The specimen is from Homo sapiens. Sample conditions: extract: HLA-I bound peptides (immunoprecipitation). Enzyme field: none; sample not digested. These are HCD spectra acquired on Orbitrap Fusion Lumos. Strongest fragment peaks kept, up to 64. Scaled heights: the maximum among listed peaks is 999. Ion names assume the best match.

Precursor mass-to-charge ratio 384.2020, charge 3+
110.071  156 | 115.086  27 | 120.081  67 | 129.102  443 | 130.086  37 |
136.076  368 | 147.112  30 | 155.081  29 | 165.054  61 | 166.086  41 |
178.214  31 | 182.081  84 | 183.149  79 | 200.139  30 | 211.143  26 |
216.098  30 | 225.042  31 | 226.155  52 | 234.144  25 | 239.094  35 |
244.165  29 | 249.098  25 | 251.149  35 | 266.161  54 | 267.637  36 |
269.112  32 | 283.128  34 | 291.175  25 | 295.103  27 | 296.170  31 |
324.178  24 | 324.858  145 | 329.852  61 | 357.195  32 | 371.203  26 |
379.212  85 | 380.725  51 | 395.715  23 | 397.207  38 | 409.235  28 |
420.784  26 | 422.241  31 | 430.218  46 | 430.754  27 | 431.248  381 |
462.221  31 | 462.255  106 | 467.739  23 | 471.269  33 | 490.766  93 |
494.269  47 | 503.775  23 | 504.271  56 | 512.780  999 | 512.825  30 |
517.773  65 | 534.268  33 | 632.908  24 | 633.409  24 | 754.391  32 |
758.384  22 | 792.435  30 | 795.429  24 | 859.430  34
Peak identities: 110.071 is imm. H | 136.076 is imm. Y | 182.081 is y1 | 211.143 is b2-NH3 | 267.637 is y4²⁺ | 269.112 is y2 | 324.178 is y5²⁺ | 357.195 is b3-H2O | 397.207 is y3 | 430.218 is y7-CH4SO²⁺ | 462.221 is y7²⁺ | 534.268 is y4 | 754.391 is b6 | 758.384 is y6-H2O | 859.430 is y7-CH4SO
Interpretation: KVM(+15.99)ELHKSY, probability 0.90 or KVM(+15.99)EIHSKY, probability 0.05
Modifications: oxidation on M3; Share of listed intensity explained: 21%; Protein: Protein 4.1 (EPB41, P11171); Residues: 366-374